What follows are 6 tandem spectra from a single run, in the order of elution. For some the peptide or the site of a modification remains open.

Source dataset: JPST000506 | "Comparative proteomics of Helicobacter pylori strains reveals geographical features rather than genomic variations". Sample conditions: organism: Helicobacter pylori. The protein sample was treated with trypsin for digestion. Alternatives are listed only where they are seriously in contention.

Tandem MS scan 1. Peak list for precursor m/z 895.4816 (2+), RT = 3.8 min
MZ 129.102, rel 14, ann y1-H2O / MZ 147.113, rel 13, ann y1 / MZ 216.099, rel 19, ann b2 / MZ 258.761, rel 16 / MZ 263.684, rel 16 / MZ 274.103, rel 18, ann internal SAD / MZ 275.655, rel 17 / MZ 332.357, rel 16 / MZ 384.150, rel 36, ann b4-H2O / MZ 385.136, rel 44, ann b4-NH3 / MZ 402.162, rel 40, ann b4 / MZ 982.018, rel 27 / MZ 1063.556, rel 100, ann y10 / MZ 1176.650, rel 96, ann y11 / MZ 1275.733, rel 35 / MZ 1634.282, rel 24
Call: QSADIVITNDSLSSLVK (strong)
Molecular formula: C76H132N20O29
Precursor mass error: +1.0 ppm
Explained intensity: 72%
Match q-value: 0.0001
Protein match: Cadmium, zinc and cobalt-transporting ATPase (cadA, Q9ZL53)
Precursor neutral mass: 1788.949 Da

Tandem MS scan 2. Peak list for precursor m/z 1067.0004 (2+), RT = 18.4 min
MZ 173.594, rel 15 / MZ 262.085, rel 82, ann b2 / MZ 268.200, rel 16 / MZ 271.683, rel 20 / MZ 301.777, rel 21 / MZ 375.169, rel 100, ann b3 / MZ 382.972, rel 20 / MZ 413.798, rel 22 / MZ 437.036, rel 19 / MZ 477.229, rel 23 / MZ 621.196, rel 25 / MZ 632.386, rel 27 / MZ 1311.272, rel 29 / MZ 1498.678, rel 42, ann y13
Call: M(ox)NILFGISDTQEC(cam)YNAIK (weak)
Precursor neutral mass: 2131.986 Da

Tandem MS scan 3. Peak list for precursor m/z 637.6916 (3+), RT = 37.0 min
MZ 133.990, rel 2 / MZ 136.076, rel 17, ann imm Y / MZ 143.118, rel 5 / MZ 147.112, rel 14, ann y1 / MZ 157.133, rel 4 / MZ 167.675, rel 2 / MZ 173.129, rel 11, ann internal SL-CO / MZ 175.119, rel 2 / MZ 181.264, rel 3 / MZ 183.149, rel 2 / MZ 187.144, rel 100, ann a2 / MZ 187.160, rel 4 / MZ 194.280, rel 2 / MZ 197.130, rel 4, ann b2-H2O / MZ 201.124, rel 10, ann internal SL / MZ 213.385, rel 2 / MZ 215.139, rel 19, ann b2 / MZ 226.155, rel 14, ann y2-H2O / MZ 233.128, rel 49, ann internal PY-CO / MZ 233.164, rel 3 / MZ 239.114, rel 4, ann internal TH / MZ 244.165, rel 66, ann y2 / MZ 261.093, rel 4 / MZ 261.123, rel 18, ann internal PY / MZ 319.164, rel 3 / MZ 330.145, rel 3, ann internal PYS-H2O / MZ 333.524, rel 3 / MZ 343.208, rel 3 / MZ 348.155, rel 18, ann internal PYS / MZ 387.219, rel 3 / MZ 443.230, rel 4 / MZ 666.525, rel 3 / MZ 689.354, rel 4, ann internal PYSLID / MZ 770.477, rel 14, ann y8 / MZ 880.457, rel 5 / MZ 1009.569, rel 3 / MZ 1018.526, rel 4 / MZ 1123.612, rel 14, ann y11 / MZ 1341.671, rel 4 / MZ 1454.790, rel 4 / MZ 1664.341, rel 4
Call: TLPYSLIDTHGLSVGLPK (strong)
Molecular formula: C88H143N21O26
Precursor mass error: +0.9 ppm
Explained intensity: 83%
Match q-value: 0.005
Protein match: 2,3-bisphosphoglycerate-independent phosphoglycerate mutase (gpmI, P56196)
Precursor neutral mass: 1910.053 Da

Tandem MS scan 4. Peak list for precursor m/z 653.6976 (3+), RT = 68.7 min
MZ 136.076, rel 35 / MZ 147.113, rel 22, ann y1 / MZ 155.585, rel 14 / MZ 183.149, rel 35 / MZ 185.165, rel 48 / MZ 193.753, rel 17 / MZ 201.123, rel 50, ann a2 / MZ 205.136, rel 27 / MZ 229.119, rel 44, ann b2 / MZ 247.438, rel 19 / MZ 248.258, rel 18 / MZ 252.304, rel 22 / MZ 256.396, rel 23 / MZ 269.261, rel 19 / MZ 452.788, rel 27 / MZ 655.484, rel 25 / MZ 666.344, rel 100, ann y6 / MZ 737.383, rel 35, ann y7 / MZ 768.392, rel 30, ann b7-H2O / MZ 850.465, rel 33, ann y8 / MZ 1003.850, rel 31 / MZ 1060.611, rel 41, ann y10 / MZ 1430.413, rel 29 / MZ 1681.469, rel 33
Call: DLLQTTNLPLIAPSTSFK (strong)
Molecular formula: C89H147N21O28
Precursor mass error: -0.8 ppm
Explained intensity: 46%
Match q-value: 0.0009
Protein match: Uncharacterized protein HP_1429 (HP_1429, O25971)
Precursor neutral mass: 1958.071 Da

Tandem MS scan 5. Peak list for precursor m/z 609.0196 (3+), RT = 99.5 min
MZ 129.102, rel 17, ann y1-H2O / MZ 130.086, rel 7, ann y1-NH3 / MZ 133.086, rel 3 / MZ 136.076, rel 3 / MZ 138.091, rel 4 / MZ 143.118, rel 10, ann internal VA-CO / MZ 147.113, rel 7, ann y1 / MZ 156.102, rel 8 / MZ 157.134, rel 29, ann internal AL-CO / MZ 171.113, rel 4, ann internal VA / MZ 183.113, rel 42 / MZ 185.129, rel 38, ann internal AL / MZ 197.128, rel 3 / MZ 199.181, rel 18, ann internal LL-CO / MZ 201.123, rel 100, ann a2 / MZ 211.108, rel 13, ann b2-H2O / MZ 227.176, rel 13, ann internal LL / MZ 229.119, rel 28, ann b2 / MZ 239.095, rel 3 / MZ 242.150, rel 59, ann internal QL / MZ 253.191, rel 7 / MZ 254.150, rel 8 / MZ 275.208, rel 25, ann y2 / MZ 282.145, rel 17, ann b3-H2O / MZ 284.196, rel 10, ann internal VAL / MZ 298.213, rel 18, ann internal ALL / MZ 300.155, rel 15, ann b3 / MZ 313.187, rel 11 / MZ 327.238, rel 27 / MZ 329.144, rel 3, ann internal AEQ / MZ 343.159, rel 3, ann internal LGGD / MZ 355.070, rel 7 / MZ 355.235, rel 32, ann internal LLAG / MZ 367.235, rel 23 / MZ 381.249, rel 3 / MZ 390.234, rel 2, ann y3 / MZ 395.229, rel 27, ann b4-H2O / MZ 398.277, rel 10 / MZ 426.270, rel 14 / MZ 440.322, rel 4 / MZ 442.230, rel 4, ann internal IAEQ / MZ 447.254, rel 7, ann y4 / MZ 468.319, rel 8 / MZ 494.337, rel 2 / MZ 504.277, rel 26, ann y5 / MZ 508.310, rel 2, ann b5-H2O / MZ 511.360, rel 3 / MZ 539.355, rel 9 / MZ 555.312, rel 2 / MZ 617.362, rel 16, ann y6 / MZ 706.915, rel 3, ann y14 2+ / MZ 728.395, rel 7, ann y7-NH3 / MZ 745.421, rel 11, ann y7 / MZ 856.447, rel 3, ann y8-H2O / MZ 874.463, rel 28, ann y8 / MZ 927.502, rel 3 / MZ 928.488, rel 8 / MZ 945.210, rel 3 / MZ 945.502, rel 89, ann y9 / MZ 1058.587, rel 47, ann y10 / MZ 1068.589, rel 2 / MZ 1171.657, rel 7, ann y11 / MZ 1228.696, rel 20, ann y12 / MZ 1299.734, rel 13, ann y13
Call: EVALLAGLIAEQLGGDKK (very strong)
Molecular formula: C81H141N21O26
Precursor mass error: +0.7 ppm
Explained intensity: 78%
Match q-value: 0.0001
Protein match: Ribonuclease Y (rny, O25455)
Precursor neutral mass: 1824.037 Da

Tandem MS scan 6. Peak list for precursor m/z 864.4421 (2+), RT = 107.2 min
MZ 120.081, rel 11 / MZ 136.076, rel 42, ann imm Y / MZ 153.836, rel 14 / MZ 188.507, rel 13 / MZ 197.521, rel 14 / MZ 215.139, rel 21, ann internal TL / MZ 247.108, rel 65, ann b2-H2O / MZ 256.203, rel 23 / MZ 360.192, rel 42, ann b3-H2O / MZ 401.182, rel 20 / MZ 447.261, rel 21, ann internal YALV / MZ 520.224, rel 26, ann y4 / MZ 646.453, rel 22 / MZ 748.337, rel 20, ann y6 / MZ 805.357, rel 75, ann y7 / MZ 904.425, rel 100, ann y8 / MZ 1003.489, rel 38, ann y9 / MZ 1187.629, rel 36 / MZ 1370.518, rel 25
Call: YTLYALVVGLDEEDK (strong)
Molecular formula: C79H122N16O27
Precursor mass error: +1.8 ppm
Explained intensity: 72%
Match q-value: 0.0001
Precursor neutral mass: 1726.870 Da